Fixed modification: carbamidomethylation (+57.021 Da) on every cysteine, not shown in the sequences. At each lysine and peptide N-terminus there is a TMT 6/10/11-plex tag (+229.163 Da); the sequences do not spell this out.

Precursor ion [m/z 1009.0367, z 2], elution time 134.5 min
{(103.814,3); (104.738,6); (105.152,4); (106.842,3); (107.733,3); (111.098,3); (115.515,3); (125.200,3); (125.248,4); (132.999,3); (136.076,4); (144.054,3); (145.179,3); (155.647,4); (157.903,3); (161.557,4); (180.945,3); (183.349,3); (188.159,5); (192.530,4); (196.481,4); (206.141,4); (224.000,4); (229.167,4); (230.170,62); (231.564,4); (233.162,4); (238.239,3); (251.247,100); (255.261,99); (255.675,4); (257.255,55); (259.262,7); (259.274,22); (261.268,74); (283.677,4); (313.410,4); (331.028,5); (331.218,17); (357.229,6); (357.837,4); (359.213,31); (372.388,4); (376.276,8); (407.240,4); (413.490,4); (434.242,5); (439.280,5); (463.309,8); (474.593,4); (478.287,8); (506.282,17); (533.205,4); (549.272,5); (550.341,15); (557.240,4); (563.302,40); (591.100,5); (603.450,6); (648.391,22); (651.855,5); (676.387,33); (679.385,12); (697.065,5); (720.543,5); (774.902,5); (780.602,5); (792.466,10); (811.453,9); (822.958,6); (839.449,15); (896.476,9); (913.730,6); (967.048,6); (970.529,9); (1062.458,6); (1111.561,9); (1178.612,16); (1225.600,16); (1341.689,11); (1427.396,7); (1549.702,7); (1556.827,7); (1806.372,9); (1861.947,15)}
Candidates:
1. EFGLYGTNNLESSK 0.99
Mods: only the fixed ones; Monoisotopic mass: 2016.0570 Da; Precursor mass error: +0.9 ppm; Bonds covered: 12 of 13; Neutral mass: 2016.059 Da; Order not shown by the fragments: T7-N8
Fragment annotation:
376.276  y1
463.309  y2
550.341  y3
679.385  y4
792.466  y5
1178.612  y9
1341.689  y10
359.213  b1
506.282  b2
563.302  b3
676.387  b4
839.449  b5
896.476  b6
1111.561  b8
1225.600  b9
331.218  a1
478.287  a2
648.391  a4
811.453  a5
136.076  imm(Y)
230.170  whole tag

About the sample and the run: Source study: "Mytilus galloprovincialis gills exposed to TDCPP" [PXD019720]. The origin of the sample is Mytilus galloprovincialis. Protease: trypsin. The data come from LTQ Orbitrap Elite.